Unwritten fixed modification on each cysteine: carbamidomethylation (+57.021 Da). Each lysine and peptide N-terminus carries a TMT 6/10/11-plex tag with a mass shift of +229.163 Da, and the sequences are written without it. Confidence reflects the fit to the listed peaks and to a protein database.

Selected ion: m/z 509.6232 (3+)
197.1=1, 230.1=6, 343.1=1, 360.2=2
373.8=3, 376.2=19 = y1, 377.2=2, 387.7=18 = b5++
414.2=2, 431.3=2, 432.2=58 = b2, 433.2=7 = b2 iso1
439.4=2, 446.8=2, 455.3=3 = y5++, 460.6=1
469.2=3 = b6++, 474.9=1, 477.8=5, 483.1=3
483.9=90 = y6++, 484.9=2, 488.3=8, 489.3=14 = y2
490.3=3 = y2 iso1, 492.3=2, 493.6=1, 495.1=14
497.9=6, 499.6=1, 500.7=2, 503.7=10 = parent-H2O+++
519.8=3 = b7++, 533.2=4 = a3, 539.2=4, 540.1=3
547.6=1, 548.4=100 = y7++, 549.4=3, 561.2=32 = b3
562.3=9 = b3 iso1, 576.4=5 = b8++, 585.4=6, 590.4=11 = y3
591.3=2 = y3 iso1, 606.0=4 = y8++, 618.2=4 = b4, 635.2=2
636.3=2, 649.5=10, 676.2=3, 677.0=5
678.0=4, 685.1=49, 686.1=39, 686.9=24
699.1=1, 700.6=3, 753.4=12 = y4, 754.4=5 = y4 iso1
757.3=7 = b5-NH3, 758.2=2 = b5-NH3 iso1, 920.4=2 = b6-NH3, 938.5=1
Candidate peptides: {"SDEGRYTIK": "99%"}
PTMs: only the fixed ones | Error: -1.9 ppm | Share of listed intensity explained: 65% | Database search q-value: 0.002 | Species: Mus musculus | Residues the ladder does not order: none

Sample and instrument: The sample analysed here came from Mus musculus. Proteolysis was carried out with trypsin. MS2 spectra: CID, acquired on Orbitrap Fusion Lumos. The fragment scans are low resolution (about ±0.5 m/z).